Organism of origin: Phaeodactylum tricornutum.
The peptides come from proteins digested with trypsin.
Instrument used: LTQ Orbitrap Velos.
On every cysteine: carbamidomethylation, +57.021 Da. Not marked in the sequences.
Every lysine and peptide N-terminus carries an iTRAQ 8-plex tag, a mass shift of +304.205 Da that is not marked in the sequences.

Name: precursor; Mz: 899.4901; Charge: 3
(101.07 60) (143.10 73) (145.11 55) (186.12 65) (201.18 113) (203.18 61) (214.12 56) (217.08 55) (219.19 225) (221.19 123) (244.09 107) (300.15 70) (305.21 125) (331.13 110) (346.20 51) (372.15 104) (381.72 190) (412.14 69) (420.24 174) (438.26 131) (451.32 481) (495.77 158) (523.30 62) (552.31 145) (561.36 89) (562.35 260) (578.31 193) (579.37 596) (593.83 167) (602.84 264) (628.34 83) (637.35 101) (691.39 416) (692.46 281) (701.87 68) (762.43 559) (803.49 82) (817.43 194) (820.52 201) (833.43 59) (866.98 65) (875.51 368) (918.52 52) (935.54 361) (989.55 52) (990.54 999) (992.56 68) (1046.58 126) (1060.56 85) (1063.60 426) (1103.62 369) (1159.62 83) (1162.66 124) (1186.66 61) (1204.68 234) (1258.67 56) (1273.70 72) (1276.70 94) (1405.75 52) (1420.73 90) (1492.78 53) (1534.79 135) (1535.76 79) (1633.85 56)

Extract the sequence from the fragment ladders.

The precursor at m/z 899.4901, charge 3+, has a neutral mass of 2695.448 Da.

y ions, from the C-terminus, starting at water plus a proton (19.018):
y1 451.32: +432.30 = K(+304.21)
y2 579.37: +128.05 = Q
y3 692.46: +113.09 = L/I
y4 820.52: +128.06 = Q
y5 935.54: +115.02 = D
y6 1063.60: +128.06 = Q
y7 1162.66: +99.06 = V
y8 1276.70: +114.04 = N
y9 1405.75: +129.05 = E
y10 1492.78: +87.03 = S
From the final y ion to the whole peptide (MH+): 1203.68 = an open gap

b ions, from the N-terminus, starting at a proton (1.007):
b1 420.24: +419.23 = D with the terminal +304.21
b3 578.31: +158.07 = a mass that would fit A + S, or G + T
b4 691.39: +113.08 = L/I
b5 762.43: +71.04 = A
b6 875.51: +113.08 = L/I
b7 990.54: +115.03 = D
b8 1103.62: +113.08 = L/I
b9 1204.68: +101.06 = T
b 1534.79: +330.11 = an open gap
b 1633.85: +99.06 = V

The steps fix D<158.07>LALDLTSENVQDQLQK, where a mass stands for residues that they leave open. Leu and Ile weigh the same, so both are written L.

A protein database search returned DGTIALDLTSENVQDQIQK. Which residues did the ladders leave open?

GT accounts for the 158.07 gap (calc. 158.069).
Its calculated mass is 2695.449 Da, and the precursor gives 2695.448.

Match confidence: 0.99
Peaks accounted for:
101.07,imm Q
186.12,int. NV-CO
214.12,int. NV
217.08,int. SE
244.09,int. EN
300.15,int. ALD
305.21,intact tag
331.13,int. SEN
372.15,int. QDQ
420.24,b1
451.32,y1
523.30,y6-H2O²⁺
561.36,y2-H2O
562.35,y2-NH3
578.31,b3
579.37,y2
691.39,b4
692.46,y3
762.43,b5
803.49,y4-NH3
820.52,y4
875.51,b6
918.52,y5-NH3
935.54,y5
990.54,b7
1046.58,y6-NH3
1063.60,y6
1103.62,b8
1162.66,y7
1186.66,b9-H2O
1204.68,b9
1276.70,y8
1405.75,y9
1420.73,b11
1492.78,y10
1534.79,b12
1633.85,b13